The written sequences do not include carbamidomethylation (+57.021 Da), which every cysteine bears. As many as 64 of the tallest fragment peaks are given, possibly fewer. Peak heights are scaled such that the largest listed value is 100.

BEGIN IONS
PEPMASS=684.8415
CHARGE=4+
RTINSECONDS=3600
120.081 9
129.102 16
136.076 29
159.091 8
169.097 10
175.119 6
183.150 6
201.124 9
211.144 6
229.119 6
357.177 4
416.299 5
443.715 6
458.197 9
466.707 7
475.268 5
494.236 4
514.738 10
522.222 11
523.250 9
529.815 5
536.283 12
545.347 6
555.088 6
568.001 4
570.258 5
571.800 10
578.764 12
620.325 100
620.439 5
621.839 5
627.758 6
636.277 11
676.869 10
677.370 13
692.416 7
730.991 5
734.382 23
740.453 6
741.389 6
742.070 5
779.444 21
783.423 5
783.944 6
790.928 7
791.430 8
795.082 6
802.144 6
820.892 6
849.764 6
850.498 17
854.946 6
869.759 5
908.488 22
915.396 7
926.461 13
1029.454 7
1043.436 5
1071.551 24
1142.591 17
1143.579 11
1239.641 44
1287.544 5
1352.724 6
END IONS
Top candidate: LPSAHTCFNQLDLPAYESFEKLR [0.99]
Mods: only the fixed ones | Elemental formula: C123H186N32O37S | Explained intensity: 66% | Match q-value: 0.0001 | Source protein: E3 ubiquitin-protein ligase HUWE1 (HUWE1, Q7Z6Z7) | Protein's organism: Homo sapiens | Precursor neutral mass: 2735.337 Da | Order taken from the database: L1-P2, S3-N9, K21-L22
Fragment annotation:
| m/z | ion |
|---|---|
| 175.119 | y1 +R |
| 416.299 | y3 +KL |
| 545.347 | y4 +E |
| 692.416 | y5 +F |
| 779.444 | y6 +S |
| 908.488 | y7 +E |
| 1071.551 | y8 +Y |
| 536.283 | y8^2+ |
| 1142.591 | y9 +A |
| 571.800 | y9^2+ |
| 1239.641 | y10 +P |
| 620.325 | y10^2+ |
| 1352.724 | y11 +L |
| 676.869 | y11^2+ |
| 734.382 | y12^2+ +D |
| 790.928 | y13^2+ +L |
| 854.946 | y14^2+ +Q |
| 211.144 | b2 +LP |
| 514.738 | b9^2+ |
| 578.764 | b10^2+ +Q |
| 570.258 | b10-NH3^2+ |
| 183.150 | a2 |
| 169.097 | int(PA) |
| 201.124 | int(LD-CO) |
| 229.119 | int(LD) |
| 357.177 | int(QLD) |
| 494.236 | int(PSAHT) |
| 120.081 | immonium F |
| 136.076 | immonium Y |
| 677.370 | y11^2+ iso1 |
| 791.430 | y13^2+ iso1 |

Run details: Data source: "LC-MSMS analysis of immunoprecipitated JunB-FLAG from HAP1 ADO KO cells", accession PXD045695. The material is from Homo sapiens. Experimental condition: strain: HAP1; material: cells; genotype: ADO knockout, transfected with JUNB-FLAG plasmid; health: chronic myelogenous leukemia derived cell line; treatment: non-targeting control siRNA; dose: 25 nM siRNA; medium: IMDM; extract: JUNB-FLAG immunoprecipitation (Flag-Trap), Arg-C digest. Mass spectrometer: Orbitrap Eclipse. Fragmentation method: HCD.